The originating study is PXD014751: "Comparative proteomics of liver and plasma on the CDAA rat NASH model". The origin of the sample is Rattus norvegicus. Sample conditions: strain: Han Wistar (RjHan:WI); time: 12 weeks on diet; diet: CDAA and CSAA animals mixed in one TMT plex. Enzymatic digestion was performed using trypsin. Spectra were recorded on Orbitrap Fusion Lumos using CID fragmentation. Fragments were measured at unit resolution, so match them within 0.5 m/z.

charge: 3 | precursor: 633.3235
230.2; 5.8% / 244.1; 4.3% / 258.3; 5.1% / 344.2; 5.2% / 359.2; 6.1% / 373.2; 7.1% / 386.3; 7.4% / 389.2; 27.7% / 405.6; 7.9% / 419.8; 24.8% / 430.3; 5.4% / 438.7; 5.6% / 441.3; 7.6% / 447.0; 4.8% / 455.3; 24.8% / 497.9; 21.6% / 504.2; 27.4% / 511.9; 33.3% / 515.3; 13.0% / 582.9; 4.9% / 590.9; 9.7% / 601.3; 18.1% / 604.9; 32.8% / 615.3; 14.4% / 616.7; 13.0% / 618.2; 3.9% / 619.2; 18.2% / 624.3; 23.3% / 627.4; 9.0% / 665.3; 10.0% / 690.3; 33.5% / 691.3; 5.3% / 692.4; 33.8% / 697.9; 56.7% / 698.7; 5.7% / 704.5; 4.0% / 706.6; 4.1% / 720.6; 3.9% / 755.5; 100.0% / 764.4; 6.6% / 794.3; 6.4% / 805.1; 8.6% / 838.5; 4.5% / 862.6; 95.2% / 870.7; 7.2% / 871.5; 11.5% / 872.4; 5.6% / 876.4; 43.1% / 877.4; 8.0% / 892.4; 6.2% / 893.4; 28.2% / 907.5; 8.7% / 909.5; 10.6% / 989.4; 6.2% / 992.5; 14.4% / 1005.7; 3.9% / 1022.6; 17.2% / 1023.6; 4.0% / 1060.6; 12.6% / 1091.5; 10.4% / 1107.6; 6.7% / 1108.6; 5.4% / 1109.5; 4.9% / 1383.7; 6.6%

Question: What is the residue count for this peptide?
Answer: The peptide has 14 residues.

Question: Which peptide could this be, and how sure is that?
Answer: [+229.1629]-REPPEAIWADDVDR [very strong, 99%]

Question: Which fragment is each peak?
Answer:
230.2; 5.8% none / 244.1; 4.3% none / 258.3; 5.1% b2(2+) / 344.2; 5.2% none / 359.2; 6.1% none / 373.2; 7.1% none / 386.3; 7.4% b1 / 389.2; 27.7% y3 / 405.6; 7.9% none / 419.8; 24.8% b5(2+) / 430.3; 5.4% none / 438.7; 5.6% y7(2+) / 441.3; 7.6% none / 447.0; 4.8% none / 455.3; 24.8% b6(2+) / 497.9; 21.6% none / 504.2; 27.4% y4 / 511.9; 33.3% b7(2+) / 515.3; 13.0% b2 / 582.9; 4.9% none / 590.9; 9.7% none / 601.3; 18.1% y5-18 / 604.9; 32.8% b8(2+) / 615.3; 14.4% none / 616.7; 13.0% none / 618.2; 3.9% none / 619.2; 18.2% y5 / 624.3; 23.3% none / 627.4; 9.0% prec-18(3+) / 665.3; 10.0% none / 690.3; 33.5% y6 / 691.3; 5.3% none / 692.4; 33.8% y12(2+) / 697.9; 56.7% b10(2+) / 698.7; 5.7% none / 704.5; 4.0% none / 706.6; 4.1% none / 720.6; 3.9% none / 755.5; 100.0% b11(2+) / 764.4; 6.6% none / 794.3; 6.4% none / 805.1; 8.6% b12(2+) / 838.5; 4.5% b5 / 862.6; 95.2% b13(2+) / 870.7; 7.2% none / 871.5; 11.5% none / 872.4; 5.6% none / 876.4; 43.1% y7 / 877.4; 8.0% y7+i / 892.4; 6.2% b6-17 / 893.4; 28.2% none / 907.5; 8.7% none / 909.5; 10.6% b6 / 989.4; 6.2% y8 / 992.5; 14.4% none / 1005.7; 3.9% none / 1022.6; 17.2% b7 / 1023.6; 4.0% b7+i / 1060.6; 12.6% y9 / 1091.5; 10.4% none / 1107.6; 6.7% none / 1108.6; 5.4% none / 1109.5; 4.9% none / 1383.7; 6.6% y12